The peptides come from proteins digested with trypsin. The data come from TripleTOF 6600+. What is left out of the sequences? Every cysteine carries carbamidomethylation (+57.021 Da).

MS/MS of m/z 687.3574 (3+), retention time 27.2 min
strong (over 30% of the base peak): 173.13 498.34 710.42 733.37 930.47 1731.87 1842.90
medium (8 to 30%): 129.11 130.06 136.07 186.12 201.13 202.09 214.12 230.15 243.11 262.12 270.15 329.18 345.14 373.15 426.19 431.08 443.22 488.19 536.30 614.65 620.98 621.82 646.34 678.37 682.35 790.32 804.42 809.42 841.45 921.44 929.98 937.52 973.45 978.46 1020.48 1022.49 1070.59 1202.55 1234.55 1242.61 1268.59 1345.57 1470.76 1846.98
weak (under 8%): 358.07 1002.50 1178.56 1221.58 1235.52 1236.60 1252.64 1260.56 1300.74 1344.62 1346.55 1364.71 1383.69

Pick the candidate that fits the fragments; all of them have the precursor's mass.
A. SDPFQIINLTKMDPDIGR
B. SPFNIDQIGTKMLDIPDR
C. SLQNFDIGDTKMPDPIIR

Option: C; peptide: SLQNFDIGDTKMPDPIIR. The matched b and y ions number 0 for A, 0 for B and 13 for C.

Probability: 0.99
What each peak is: a2 173.13, y4 498.34, y15 1731.87, y6 710.42, y16++ 930.47, y16-NH3 1842.90, y14++ 809.42, b2 201.13, y11++ 621.82, y13 1470.76, b4 443.22, internal NF 262.12, b3 329.18, y12++ 678.37, y7 841.45, internal TK 230.15, internal QN 243.11, b4-NH3 426.19, internal PDPII 536.30, y9 1070.59, b11-NH3 1202.55
Apparently also in the isolation window: HKWGNTQTSDLWASLSEASGEDVVK/4 at m/z 687.08, with y6 646.34, y7 733.37, y10 1020.48, b11 1268.59